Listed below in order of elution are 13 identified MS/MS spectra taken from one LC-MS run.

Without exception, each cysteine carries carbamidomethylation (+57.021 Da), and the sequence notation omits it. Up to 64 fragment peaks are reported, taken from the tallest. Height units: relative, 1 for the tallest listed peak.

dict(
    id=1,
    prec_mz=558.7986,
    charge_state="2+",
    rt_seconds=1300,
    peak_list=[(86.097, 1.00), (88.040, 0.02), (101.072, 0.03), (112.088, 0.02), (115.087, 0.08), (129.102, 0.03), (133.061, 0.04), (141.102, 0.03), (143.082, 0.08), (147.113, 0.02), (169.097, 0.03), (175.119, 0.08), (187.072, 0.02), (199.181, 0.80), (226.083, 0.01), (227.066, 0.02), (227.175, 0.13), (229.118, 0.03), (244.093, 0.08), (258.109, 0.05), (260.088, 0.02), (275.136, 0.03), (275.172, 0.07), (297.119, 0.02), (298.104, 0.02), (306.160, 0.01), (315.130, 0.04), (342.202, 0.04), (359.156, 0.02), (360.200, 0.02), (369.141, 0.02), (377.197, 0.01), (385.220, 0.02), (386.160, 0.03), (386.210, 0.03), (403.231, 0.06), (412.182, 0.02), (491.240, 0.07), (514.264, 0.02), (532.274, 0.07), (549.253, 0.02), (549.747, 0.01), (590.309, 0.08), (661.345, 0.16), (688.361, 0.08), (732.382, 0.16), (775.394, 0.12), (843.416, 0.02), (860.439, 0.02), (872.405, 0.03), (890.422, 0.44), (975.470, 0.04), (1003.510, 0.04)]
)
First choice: LIDSGVEQGAK 0.99
Monoisotopic mass: 1115.5823 Da; Protein: methylmalonate-semialdehyde dehydrogenase (CoA acylating) (Pden_4479, A1BAJ9)
Marked peaks: 86.097 [imm(L/I)]; 199.181 [a2]; 890.422 [y9]; 227.175 [b2]; 775.394 [y8]; 688.361 [y7]; 275.172 [y3]; 532.274 [y5]; 403.231 [y4]; 342.202 [b3]; 1003.510 [y10]; 315.130 [int. EQG]; 872.405 [y9-H2O]; 229.118 [int. ID]; 129.102 [y1-H2O]; 101.072 [imm(Q)]; 514.264 [y5-H2O]; 147.113 [y1]; 260.088 [int. DSG]; 359.156 [int. DSGV]; 385.220 [y4-H2O]; 88.040 [imm(D)]; 297.119 [int. EQG-H2O]
Likely interfering peptide: AADQAAVNAMR [z=2] - 143.082 [b2]; 175.119 [y1]; 258.109 [b3]; 306.160 [y2]; 377.197 [y3]; 491.240 [y4]; 590.309 [y5]; 661.345 [y6]; 732.382 [y7]; 860.439 [y8]; 975.470 [y9]

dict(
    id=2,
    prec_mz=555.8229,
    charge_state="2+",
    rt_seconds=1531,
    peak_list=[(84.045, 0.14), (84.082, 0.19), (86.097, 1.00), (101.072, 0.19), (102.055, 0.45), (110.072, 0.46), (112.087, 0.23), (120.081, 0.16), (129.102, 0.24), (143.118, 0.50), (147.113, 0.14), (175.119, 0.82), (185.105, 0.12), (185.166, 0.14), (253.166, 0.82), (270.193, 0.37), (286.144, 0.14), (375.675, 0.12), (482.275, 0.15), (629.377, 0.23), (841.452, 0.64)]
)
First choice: IRPDANGVLR 0.90
Monoisotopic mass: 1109.6305 Da; Protein: Lipoprotein (Pden_4100, A1B9H2)
Marked peaks: 86.097 [imm(L/I)]; 253.166 [b2-NH3]; 175.119 [y1]; 841.452 [y8]; 270.193 [b2]; 629.377 [y6]; 112.087 [imm(R-NH3)]; 482.275 [b4]

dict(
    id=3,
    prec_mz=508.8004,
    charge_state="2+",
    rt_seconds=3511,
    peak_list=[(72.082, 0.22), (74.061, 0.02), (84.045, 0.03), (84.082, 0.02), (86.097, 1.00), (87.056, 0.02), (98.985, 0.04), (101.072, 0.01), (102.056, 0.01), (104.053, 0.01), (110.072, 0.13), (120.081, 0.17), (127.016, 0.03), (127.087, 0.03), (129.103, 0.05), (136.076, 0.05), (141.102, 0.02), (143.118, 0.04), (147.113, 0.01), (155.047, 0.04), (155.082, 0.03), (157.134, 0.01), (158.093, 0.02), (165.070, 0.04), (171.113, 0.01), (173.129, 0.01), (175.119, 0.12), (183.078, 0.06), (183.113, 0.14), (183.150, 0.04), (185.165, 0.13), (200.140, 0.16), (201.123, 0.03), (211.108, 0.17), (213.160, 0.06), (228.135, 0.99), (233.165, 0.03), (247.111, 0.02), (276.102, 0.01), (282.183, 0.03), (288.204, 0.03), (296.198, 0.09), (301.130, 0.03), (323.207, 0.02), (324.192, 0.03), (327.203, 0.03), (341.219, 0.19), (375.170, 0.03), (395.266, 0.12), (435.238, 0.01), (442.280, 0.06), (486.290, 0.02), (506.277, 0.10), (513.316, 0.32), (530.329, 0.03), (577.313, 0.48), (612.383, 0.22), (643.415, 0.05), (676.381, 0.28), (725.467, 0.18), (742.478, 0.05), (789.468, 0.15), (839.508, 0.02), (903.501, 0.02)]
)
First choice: LNLVAAM[Oxidation]IR 0.99
Monoisotopic mass: 1015.5848 Da; Protein: Large ribosomal subunit protein uL22 (rplV, A1B032)
Marked peaks: 86.097 [imm(L/I)]; 228.135 [b2]; 577.313 [y5]; 513.316 [y5-CH4SO]; 676.381 [y6]; 612.383 [y6-CH4SO]; 72.082 [imm(V)]; 341.219 [b3]; 725.467 [y7-CH4SO]; 211.108 [b2-NH3]; 200.140 [a2]; 789.468 [y7]; 185.165 [int. LV-CO]; 175.119 [y1]; 506.277 [y4]; 442.280 [y4-CH4SO]; 213.160 [int. LV]; 143.118 [int. VA-CO]; 327.203 [int. NLV]; 288.204 [y2]; 324.192 [b3-NH3]; 903.501 [y8]; 839.508 [y8-CH4SO]; 87.056 [imm(N)]; 158.093 [y1-NH3]; 323.207 [b3-H2O]; 171.113 [int. VA]; 435.238 [y3]; 104.053 [imm(M)]

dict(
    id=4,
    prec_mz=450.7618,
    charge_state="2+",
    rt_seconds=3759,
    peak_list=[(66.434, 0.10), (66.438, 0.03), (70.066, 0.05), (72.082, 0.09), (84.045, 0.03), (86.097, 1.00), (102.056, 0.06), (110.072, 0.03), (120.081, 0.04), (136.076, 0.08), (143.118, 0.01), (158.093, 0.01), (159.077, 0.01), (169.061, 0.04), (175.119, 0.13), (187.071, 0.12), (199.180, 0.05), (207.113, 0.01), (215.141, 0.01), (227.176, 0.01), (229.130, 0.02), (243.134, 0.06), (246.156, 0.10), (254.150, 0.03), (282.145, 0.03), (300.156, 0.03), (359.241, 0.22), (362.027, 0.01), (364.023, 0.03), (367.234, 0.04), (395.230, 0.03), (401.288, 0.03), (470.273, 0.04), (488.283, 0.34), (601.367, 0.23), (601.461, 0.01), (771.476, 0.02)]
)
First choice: EGLLELAR 0.99
Monoisotopic mass: 899.5076 Da; Protein: 2-dehydro-3-deoxy-L-arabinonate dehydratase (Pden_4666, A1BB33)
Marked peaks: 86.097 [imm(L/I)]; 488.283 [y4]; 601.367 [y5]; 359.241 [y3]; 175.119 [y1]; 187.071 [b2]; 246.156 [y2]; 243.134 [int. LE]; 102.056 [a1]; 199.180 [int. LL-CO]; 169.061 [b2-H2O]; 470.273 [y4-H2O]; 84.045 [imm(E-H2O)]; 282.145 [b3-H2O]; 300.156 [b3]; 395.230 [b4-H2O]; 229.130 [y2-NH3]; 771.476 [y7]; 159.077 [a2]; 227.176 [int. LL]; 158.093 [y1-NH3]; 215.141 [int. LE-CO]

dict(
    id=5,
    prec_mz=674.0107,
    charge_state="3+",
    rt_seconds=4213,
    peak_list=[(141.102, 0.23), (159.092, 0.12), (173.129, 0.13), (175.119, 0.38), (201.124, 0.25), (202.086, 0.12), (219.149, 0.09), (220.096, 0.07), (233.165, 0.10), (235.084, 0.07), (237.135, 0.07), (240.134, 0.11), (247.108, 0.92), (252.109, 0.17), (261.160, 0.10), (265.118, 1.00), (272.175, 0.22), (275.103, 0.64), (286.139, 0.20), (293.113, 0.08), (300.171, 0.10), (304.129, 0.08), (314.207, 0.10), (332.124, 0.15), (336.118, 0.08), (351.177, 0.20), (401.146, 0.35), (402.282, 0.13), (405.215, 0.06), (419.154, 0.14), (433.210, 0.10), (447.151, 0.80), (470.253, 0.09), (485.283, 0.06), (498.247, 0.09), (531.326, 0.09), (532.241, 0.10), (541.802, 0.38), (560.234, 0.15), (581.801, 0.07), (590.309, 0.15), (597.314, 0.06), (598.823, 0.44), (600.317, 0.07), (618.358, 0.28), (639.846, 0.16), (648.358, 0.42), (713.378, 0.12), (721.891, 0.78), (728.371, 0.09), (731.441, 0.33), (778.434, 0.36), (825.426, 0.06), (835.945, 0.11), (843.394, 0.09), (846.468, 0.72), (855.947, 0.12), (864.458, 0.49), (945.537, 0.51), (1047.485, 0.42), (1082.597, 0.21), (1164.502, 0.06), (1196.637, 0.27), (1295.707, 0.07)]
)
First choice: EYGDLFVNHVDLSEVKR 0.99
Monoisotopic mass: 2019.0062 Da; Protein: ATP synthase gamma chain (atpG, A1B8N9)
Marked peaks: 265.118 [a2]; 447.151 [b4-H2O]; 721.891 [y12²⁺]; 846.468 [y7]; 275.103 [b2-H2O]; 945.537 [y8]; 864.458 [y15²⁺]; 598.823 [y10²⁺]; 648.358 [y11²⁺]; 175.119 [y1]; 541.802 [y9²⁺]; 778.434 [y13²⁺]; 731.441 [y6]; 618.358 [y5]; 1196.637 [y10]; 201.124 [int. LS]; 1082.597 [y9]; 286.139 [int. GDL]; 351.177 [int. VNH]; 252.109 [int. NH]; 639.846 [y11-NH3²⁺]; 560.234 [b5-H2O]; 590.309 [y10-NH3²⁺]; 332.124 [b3-H2O]; 402.282 [y3]; 173.129 [int. LS-CO]; 713.378 [y12-NH3²⁺]; 855.947 [y15-NH3²⁺]; 835.945 [y14²⁺]; 433.210 [int. GDLF]; 261.160 [int. LF]; 233.165 [int. LF-CO]; 531.326 [y4]; 498.247 [int. FVNH]; 293.113 [b2]; 336.118 [int. YGD]; 1295.707 [y11]; 237.135 [int. HV]

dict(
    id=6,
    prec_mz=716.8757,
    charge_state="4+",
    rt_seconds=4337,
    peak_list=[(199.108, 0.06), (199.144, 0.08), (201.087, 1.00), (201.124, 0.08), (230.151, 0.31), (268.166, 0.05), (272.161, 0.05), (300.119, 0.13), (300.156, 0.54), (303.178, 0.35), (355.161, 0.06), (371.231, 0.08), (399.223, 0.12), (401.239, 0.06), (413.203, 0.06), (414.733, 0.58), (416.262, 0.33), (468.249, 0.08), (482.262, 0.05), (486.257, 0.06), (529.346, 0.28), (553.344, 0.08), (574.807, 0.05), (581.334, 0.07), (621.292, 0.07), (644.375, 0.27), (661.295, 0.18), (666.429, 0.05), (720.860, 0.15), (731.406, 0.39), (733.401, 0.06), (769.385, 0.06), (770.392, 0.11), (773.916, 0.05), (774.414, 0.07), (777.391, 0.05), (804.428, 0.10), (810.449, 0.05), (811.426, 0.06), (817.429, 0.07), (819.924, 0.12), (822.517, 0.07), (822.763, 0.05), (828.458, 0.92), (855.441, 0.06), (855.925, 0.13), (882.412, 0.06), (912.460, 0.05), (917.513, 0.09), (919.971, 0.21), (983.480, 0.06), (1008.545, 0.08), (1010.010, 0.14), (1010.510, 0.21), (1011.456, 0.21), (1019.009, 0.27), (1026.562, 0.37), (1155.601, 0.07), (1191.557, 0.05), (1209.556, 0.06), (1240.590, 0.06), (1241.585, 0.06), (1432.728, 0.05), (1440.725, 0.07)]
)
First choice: AEVVSITKPGAEIHNYEPTPSDLIGAR 0.99
Monoisotopic mass: 2863.4716 Da; Protein: Periplasmic solute binding protein (Pden_1259, A1B1H0)
Marked peaks: 201.087 [b2]; 828.458 [y8]; 414.733 [y8²⁺]; 300.156 [b3]; 731.406 [y7]; 1026.562 [y10]; 303.178 [y3]; 416.262 [y4]; 230.151 [int. TK]; 529.346 [y5]; 644.375 [y6]; 1010.510 [b19-NH3²⁺]; 919.971 [b17²⁺]; 1010.010 [b19-H2O²⁺]; 300.119 [int. PSD]; 399.223 [b4]; 1008.545 [y10-H2O]; 201.124 [int. SI]; 371.231 [a4]; 468.249 [b5-H2O]; 199.144 [int. VV]; 581.334 [b6-H2O]; 774.414 [b15²⁺+i]; 1155.601 [y11]; 413.203 [int. PSDL]; 199.108 [int. PT]; 855.441 [b16²⁺]; 401.239 [int. VSIT]; 486.257 [b5]; 811.426 [y8-NH3]; 355.161 [int. PGAE]; 773.916 [b15²⁺]; 272.161 [a3]; 822.763 [y23³⁺]; 810.449 [y8-H2O]

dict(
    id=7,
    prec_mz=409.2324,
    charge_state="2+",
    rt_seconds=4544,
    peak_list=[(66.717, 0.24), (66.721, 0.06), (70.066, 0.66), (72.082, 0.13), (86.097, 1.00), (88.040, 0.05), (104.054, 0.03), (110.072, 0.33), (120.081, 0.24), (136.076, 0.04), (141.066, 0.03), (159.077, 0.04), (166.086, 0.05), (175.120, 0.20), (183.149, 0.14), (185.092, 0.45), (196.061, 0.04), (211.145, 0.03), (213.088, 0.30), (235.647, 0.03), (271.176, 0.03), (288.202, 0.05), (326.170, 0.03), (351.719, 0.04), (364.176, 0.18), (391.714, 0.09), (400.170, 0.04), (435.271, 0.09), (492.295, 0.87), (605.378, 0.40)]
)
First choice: DPLGFLR 0.99
Monoisotopic mass: 816.4494 Da; Protein: Sulfotransferase (Pden_2009, A1B3K7)
Marked peaks: 86.097 [imm(L/I)]; 492.295 [y4]; 70.066 [imm(P)]; 185.092 [a2]; 605.378 [y5]; 213.088 [b2]; 120.081 [imm(F)]; 175.120 [y1]; 183.149 [int. PL-CO]; 435.271 [y3]; 88.040 [a1]; 288.202 [y2]; 351.719 [y6²⁺]; 326.170 [b3]; 211.145 [int. PL]; 271.176 [y2-NH3]

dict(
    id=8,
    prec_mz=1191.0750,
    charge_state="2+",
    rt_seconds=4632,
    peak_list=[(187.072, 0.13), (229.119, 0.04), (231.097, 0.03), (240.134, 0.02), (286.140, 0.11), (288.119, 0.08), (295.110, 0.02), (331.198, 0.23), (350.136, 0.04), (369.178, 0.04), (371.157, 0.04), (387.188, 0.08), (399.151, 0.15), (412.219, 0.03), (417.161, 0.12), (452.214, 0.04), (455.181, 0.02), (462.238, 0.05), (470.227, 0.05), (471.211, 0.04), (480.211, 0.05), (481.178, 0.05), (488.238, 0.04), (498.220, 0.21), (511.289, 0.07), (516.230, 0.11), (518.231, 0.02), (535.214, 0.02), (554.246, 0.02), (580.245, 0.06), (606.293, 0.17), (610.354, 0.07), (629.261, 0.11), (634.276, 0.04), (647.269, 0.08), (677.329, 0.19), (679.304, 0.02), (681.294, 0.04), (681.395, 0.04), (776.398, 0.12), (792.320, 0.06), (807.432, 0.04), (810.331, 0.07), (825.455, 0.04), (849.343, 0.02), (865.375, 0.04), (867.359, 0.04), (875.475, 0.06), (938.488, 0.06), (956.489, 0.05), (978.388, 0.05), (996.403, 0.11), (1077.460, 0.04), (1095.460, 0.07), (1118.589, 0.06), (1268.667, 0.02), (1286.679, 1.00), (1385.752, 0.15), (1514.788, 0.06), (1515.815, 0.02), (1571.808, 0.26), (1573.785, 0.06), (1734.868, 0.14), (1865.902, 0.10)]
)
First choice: ETGEVMYGEVPAGSVVVAGSMPSK 0.99
Monoisotopic mass: 2380.1290 Da; Protein: 2,3,4,5-tetrahydropyridine-2,6-dicarboxylate N-succinyltransferase (dapD, A1B507)
Marked peaks: 1286.679 [y14]; 1571.808 [y17]; 331.198 [y3]; 498.220 [b5-H2O]; 677.329 [y7]; 606.293 [y6]; 1385.752 [y15]; 399.151 [b4-H2O]; 1734.868 [y18]; 187.072 [int. GE]; 417.161 [b4]; 776.398 [y8]; 286.140 [int. GEV]; 516.230 [b5]; 629.261 [b6-H2O]; 996.403 [b9]; 1865.902 [y19]; 387.188 [int. TGEV]; 288.119 [b3]; 647.269 [b6]; 810.331 [b7]; 511.289 [int. PAGSVV]; 1095.460 [b10]; 792.320 [b7-H2O]; 1514.788 [y16]; 1118.589 [y12]; 481.178 [int. MYGE]; 462.238 [y4]; 978.388 [b9-H2O]; 350.136 [int. YGE]; 488.238 [a5]; 867.359 [b8]; 1077.460 [b10-H2O]; 229.119 [int. EV]; 412.219 [int. PAGSV]; 231.097 [b2]; 1268.667 [y14-H2O]; 295.110 [int. MY]; 849.343 [b8-H2O]

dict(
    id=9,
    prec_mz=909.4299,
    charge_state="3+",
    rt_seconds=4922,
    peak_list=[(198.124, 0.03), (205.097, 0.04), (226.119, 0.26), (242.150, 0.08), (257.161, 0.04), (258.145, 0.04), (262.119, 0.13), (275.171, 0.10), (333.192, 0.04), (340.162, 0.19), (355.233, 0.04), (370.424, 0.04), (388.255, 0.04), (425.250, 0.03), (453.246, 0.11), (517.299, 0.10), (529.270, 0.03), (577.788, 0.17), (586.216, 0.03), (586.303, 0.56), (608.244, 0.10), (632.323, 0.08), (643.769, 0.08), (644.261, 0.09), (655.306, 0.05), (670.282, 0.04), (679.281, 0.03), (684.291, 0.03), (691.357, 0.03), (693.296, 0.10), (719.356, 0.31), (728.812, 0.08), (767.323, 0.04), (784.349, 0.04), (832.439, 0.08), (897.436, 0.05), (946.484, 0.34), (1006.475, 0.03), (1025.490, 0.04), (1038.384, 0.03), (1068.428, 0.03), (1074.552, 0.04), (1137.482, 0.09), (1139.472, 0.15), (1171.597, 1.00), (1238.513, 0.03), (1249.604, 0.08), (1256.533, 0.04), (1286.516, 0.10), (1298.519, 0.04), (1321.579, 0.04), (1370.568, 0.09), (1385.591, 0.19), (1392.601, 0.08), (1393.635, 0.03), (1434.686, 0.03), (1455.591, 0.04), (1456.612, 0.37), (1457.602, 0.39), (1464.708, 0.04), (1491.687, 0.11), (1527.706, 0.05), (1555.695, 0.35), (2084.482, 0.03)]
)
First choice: AVFTM[Oxidation]QFDHYEAVPQNISDEIQK 0.99
Monoisotopic mass: 2725.2694 Da; Protein: Elongation factor G (fusA, A1B023)
Marked peaks: 1171.597 [y10]; 586.303 [y10²⁺]; 1456.612 [b12]; 1555.695 [b13]; 946.484 [y8]; 719.356 [y6]; 226.119 [int. PQ]; 1385.591 [b11]; 340.162 [int. PQN]; 577.788 [y10-NH3²⁺]; 1491.687 [b13-CH4SO]; 453.246 [int. PQNI]; 517.299 [y4]; 275.171 [y2]; 693.296 [b11²⁺]; 632.323 [y5]; 832.439 [y7]; 728.812 [b12²⁺]; 242.150 [int. IQ]; 655.306 [int. PQNISD]; 1321.579 [b11-CH4SO]; 258.145 [y2-NH3]; 1256.533 [b10]; 1074.552 [y9]; 257.161 [y2-H2O]; 388.255 [y3]; 684.291 [b11-H2O²⁺]; 198.124 [int. PQ-CO]; 1238.513 [b10-H2O]; 529.270 [y9-NH3²⁺]

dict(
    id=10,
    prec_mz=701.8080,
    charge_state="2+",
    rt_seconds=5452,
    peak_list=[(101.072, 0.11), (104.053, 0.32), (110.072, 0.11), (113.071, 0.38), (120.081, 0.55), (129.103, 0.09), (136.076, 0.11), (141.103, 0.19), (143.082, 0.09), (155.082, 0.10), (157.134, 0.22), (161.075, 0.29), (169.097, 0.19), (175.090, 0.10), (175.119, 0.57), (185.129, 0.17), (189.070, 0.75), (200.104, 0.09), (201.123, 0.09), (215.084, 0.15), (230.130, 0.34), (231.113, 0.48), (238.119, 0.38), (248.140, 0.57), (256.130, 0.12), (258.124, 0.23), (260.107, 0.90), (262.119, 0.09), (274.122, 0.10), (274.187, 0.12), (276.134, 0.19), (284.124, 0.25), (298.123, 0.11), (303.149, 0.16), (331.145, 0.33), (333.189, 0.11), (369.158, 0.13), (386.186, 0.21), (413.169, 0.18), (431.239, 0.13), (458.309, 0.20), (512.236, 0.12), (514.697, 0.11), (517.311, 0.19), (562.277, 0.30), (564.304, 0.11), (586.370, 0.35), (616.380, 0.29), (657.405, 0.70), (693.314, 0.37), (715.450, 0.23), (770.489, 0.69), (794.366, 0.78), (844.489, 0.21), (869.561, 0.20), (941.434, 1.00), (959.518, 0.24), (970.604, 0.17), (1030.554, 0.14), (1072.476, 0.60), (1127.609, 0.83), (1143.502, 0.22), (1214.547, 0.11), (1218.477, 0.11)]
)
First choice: GMAAMFTMMNAAR 0.99
Monoisotopic mass: 1401.6026 Da; Protein: 3-methylmercaptopropionyl-CoA dehydrogenase (Pden_0434, A1AZ54)
Marked peaks: 941.434 [y8]; 260.107 [b3]; 794.366 [y7]; 189.070 [b2]; 1072.476 [y9]; 175.119 [y1]; 120.081 [imm(F)]; 693.314 [y6]; 331.145 [b4]; 104.053 [imm(M)]; 562.277 [y5]; 161.075 [a2]; 1143.502 [y10]; 303.149 [a4]; 431.239 [y4]; 1214.547 [y11]; 274.122 [int. MAA]
Likely interfering peptide: QFPADEVVALASR [z=2] - 276.134 [b2]; 333.189 [y3]; 517.311 [y5]; 616.380 [y6]; 715.450 [y7]; 844.489 [y8]; 959.518 [y9]; 1030.554 [y10]; 1127.609 [y11]

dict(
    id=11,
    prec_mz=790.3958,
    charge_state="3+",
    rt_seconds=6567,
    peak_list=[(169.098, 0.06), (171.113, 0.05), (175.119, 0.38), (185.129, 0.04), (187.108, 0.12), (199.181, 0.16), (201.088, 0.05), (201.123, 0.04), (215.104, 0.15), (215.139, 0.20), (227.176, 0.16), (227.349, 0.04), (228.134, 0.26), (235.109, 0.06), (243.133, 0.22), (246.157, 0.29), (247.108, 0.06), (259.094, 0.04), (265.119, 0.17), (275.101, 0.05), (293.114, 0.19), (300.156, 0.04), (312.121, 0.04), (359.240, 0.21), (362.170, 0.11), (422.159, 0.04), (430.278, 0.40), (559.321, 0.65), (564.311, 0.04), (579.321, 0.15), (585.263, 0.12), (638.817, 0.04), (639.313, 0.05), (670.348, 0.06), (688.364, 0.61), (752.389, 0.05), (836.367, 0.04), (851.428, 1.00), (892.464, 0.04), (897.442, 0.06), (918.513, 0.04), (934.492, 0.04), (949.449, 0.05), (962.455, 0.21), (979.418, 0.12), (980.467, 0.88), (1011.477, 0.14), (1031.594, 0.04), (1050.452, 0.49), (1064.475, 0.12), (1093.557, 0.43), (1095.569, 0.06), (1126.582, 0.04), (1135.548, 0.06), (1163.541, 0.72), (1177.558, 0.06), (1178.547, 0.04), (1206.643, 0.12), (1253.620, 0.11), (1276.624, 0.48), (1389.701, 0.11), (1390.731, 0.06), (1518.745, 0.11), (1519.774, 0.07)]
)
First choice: VDFYTSHEALLLEYEEALAR 0.99
Monoisotopic mass: 2368.1587 Da; Protein: Phospho-2-dehydro-3-deoxyheptonate aldolase (Pden_3934, A1B906)
Marked peaks: 851.428 [y7]; 980.467 [y8]; 1163.541 [b10]; 559.321 [y5]; 688.364 [y6]; 1050.452 [b9]; 1276.624 [b11]; 1093.557 [y9]; 430.278 [y4]; 175.119 [y1]; 246.157 [y2]; 243.133 [int. LE]; 359.240 [y3]; 962.455 [y8-H2O]; 215.139 [int. LE-CO]; 293.114 [int. EY]; 265.119 [int. YT]; 227.176 [int. LL]; 199.181 [int. LL-CO]; 215.104 [b2]; 979.418 [b8]; 1206.643 [y10]; 187.108 [a2]; 1518.745 [b13]; 1389.701 [b12]; 362.170 [b3]; 670.348 [y6-H2O]; 247.108 [int. YT-H2O]; 1135.548 [y19²⁺]; 639.313 [b11²⁺+i]; 275.101 [int. EY-H2O]; 201.088 [int. EA]; 422.159 [int. EYE]; 259.094 [int. EE]; 185.129 [int. AL]; 638.817 [b11²⁺]

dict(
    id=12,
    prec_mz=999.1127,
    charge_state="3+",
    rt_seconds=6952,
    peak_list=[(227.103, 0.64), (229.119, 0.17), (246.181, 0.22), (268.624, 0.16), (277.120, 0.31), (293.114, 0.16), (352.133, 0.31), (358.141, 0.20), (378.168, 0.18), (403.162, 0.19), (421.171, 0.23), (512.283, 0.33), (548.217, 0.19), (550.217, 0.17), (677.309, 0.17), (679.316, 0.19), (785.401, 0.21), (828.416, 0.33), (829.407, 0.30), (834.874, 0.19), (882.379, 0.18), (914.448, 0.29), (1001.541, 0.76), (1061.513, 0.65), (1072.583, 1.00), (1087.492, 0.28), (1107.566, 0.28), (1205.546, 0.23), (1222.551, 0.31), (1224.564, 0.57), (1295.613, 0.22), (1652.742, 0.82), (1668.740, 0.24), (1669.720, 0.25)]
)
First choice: MGFETLVEAGYEPEM[Oxidation]AYFECLHEVK 0.85; else M[Oxidation]GFETLVEAGYEPEMAYFECLHEVK 0.05
Monoisotopic mass: 2994.3126 Da; Protein: Ketol-acid reductoisomerase (NADP(+)) (ilvC, A1B2W3)
Marked peaks, assuming the first: 1061.513 [y8]; 1224.564 [y9]; 512.283 [y4]; 914.448 [y7]; 1668.740 [y13]; 421.171 [int. EAGY]; 246.181 [y2]; 1295.613 [y10]; 785.401 [y6]; 679.316 [b6]; 834.874 [y13²⁺]; 548.217 [b5-H2O]; 403.162 [int. ECL]; 378.168 [int. FET]

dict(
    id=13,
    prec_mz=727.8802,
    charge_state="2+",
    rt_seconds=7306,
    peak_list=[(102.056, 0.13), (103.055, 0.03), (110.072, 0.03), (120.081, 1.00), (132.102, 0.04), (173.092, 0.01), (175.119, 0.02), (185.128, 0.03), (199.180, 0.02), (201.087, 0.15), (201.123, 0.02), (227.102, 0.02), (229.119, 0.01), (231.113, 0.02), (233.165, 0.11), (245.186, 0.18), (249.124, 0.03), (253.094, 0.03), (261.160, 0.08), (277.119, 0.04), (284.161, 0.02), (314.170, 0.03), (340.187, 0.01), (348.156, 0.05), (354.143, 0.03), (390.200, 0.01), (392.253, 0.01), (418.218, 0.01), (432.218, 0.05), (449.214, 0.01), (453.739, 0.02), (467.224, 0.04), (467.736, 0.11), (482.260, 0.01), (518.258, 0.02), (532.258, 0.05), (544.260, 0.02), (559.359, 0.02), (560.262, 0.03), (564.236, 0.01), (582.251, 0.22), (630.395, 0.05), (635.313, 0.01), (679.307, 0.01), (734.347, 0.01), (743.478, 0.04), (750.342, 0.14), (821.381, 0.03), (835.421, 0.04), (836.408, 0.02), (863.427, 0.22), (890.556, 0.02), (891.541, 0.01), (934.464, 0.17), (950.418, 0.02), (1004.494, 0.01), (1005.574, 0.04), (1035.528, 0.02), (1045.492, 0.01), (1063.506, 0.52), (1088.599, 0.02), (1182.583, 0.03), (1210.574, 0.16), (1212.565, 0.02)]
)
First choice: DITHDPALAEFLI 0.99
Monoisotopic mass: 1453.7453 Da; Protein: L-threonine dehydratase (ilvA, A1AZB5)
Marked peaks: 120.081 [imm(F)]; 1063.506 [b10]; 863.427 [b8]; 582.251 [b5]; 245.186 [y2]; 934.464 [b9]; 1210.574 [b11]; 201.087 [int. AE]; 750.342 [b7]; 102.056 [imm(E)]; 467.736 [b9²⁺]; 233.165 [int. FL-CO]; 261.160 [int. FL]; 432.218 [b8²⁺]; 532.258 [b10²⁺]; 348.156 [int. AEF]; 277.119 [int. EF]; 132.102 [y1]; 467.224 [b4]; 253.094 [int. HD]; 354.143 [int. THD]; 185.128 [int. AL]; 314.170 [int. LAE]; 249.124 [int. EF-CO]; 110.072 [imm(H)]; 1182.583 [a11]; 201.123 [a2]; 173.092 [int. AE-CO]; 679.307 [b6]; 229.119 [b2]; 390.200 [int. EFL]; 449.214 [b4-H2O]; 392.253 [y3]; 482.260 [int. PALAE]; 1045.492 [b10-H2O]

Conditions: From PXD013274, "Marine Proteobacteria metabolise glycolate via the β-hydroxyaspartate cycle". Taxonomy: Paracoccus denitrificans PD1222. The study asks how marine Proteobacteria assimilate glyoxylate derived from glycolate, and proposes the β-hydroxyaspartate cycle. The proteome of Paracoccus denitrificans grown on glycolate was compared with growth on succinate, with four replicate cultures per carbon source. Recorded for this sample: strain: PD1222; material: cells; time: mid-exponential phase; extract: SDS lysate, tryptic peptides (SP3). The proteins were cleaved with trypsin. The experiment used Q Exactive as its mass spectrometer.